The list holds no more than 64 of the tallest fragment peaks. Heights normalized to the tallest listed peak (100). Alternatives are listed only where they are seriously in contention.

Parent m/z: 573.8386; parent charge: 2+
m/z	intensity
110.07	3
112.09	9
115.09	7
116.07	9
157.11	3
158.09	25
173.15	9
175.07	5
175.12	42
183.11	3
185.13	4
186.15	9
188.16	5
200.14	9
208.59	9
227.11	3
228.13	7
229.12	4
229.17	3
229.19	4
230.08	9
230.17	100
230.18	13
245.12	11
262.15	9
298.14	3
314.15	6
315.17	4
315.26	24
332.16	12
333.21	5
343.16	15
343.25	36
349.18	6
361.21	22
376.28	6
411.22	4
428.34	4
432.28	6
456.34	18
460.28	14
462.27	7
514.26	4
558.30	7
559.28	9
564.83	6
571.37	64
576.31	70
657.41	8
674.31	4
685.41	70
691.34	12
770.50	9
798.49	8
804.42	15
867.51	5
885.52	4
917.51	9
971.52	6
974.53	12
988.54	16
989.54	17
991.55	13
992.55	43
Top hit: (+229.16)-LIDNISSR
Confidence in the match: confident
PTMs: a TMT 6/10/11-plex tag on the N-terminus | Molecular formula: C46[13C]4H88N13[15N]O16 | Calculated monoisotopic mass: 1145.6607 Da | Matched intensity: 71% | Taxon: Homo sapiens | Observed mass: 1145.663 Da
Interpreted peaks: 230.17 (cleaved tag); 685.41 (b4); 576.31 (y5); 571.37 (b3); 175.12 (y1); 343.25 (b1); 158.09 (y1-NH3); 315.26 (a1); 456.34 (b2); 343.16 (internal-IDN); 804.42 (y7); 691.34 (y6); 332.16 (y3-NH3); 245.12 (y2-NH3); 230.08 (internal-DN); 559.28 (y5-NH3); 262.15 (y2); 770.50 (a5); 112.09 (Imm-R-NH3); 200.14 (internal-NI-CO); 657.41 (a4); 798.49 (b5); 558.30 (y5-H2O); 228.13 (internal-NI); 462.27 (y4); 349.18 (y3); 564.83 (parent-H2O++); 175.07 (internal-SS); 867.51 (b6-H2O); 428.34 (a2); 674.31 (y6-NH3); 229.12 (internal-ID); 885.52 (b6); 315.17 (internal-NIS); 157.11 (y1-H2O)

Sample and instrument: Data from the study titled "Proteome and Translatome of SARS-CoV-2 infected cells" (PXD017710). Sample source (organism): Homo sapiens. The sample: run type: fraction series; material: cells; fraction: 4. Digested with trypsin. MS instrument: Q Exactive HF | fragmentation: HCD.